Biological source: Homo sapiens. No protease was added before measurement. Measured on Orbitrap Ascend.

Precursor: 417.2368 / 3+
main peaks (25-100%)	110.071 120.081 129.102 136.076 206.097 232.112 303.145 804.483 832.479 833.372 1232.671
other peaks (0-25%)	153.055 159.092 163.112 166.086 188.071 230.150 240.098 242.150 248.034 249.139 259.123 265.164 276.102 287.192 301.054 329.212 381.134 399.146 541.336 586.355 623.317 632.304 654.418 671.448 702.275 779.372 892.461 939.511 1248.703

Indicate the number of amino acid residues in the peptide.
The peptide is 10 residues long.

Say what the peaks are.
166.086 is y1 | 303.145 is y2 | 632.304 is y5 | 779.372 is y6 | 892.461 is y7 | 230.150 is b2 | 110.071 is immonium H | 120.081 is immonium F

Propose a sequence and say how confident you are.
KTKLFSLEHF [99%]

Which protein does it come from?
Interferon regulatory factor 5 (IRF5, Q13568), residues 366 to 375.

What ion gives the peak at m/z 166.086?
That peak, m/z 166.086, is y1: the last residue (F), charge 1+.

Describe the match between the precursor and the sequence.
The expected m/z is 417.2362, making the error +1.5 ppm.